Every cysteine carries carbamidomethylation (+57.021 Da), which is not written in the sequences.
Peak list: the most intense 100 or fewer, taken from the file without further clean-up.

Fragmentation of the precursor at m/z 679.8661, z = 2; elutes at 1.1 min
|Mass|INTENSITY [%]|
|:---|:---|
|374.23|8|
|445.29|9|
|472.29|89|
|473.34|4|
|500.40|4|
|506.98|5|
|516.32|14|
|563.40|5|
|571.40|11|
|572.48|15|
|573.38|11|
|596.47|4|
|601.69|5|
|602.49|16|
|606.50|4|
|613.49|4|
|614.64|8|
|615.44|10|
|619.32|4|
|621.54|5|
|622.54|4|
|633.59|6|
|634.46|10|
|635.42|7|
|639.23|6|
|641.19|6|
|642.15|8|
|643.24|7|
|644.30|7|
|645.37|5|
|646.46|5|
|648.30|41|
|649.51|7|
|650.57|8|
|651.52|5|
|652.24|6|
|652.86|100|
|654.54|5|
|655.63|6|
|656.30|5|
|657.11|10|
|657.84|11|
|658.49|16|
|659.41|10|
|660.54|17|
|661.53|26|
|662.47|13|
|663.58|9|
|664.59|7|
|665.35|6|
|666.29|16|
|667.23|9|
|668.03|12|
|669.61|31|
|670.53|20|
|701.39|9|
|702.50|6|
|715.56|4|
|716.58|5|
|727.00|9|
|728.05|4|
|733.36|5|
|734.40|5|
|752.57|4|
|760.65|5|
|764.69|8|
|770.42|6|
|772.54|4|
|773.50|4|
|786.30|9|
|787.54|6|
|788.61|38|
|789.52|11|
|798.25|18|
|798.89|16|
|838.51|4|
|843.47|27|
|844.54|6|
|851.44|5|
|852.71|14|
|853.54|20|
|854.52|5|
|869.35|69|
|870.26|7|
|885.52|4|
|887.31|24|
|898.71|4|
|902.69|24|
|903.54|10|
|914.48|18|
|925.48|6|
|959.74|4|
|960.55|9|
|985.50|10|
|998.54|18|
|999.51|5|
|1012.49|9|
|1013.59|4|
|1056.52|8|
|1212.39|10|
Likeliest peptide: [+42.0106]-LFAAAGQSVPEVK (90%)
PTMs: acetylation on the N-terminus; Molecular formula: C62H99N15O19; Monoisotopic mass: 1357.7242 Da; Intensity explained: 25%; Bond coverage: 8 of 12; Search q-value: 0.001; Measured neutral mass: 1357.718 Da; Stretches of unproven order: G6-Q7, P10-K13
Labelled peaks: 374.23 -> b3, 445.29 -> b4, 472.29 -> y4, 473.34 -> y4 isotope, 516.32 -> b5, 571.40 -> y5, 602.49 -> y12^2+, 658.49 -> y6, 701.39 -> b7, 770.42 -> b8-H2O, 788.61 -> b8, 789.52 -> b8 isotope, 843.47 -> y8, 844.54 -> y8 isotope, 914.48 -> y9, 985.50 -> y10, 1056.52 -> y11

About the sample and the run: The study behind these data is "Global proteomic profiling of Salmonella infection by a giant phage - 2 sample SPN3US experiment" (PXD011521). The digestion used trypsin. The instrument in this experiment was LTQ Orbitrap Velos. Expect fragment mass errors of up to 0.5 m/z.